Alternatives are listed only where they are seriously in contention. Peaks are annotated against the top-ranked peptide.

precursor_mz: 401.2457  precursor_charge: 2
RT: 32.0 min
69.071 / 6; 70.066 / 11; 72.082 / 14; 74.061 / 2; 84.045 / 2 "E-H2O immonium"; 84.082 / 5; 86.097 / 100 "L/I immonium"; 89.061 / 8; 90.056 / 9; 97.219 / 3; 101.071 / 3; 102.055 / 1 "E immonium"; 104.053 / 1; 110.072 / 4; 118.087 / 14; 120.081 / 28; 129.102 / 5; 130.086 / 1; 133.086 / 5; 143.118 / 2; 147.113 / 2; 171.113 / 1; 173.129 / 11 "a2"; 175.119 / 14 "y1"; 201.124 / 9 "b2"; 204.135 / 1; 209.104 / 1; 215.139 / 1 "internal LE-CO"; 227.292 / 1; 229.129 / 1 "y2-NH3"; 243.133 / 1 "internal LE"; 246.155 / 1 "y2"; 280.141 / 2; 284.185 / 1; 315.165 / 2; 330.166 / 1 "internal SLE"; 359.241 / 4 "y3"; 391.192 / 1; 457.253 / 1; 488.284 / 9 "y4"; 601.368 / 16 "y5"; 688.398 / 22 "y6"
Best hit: ISLELAR
Match probability: 0.99
Competing matches: none close
Modified residues: none; Elemental formula: C35H64N10O11; Matched intensity: 59%; Protein: Thioesterase domain protein (MXAN_3486, Q1D6P2); Location: 114-120; Measured neutral mass: 800.477 Da; Residues the ladder does not order: none

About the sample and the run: The sample under study is from Myxococcus xanthus DK 1622. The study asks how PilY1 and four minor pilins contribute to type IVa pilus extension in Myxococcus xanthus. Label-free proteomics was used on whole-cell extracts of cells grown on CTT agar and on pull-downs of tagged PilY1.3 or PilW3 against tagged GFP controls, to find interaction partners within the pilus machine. Sample conditions: strain: DK1622 derivative. The peptides result from digestion with trypsin. Source instrument: Q Exactive.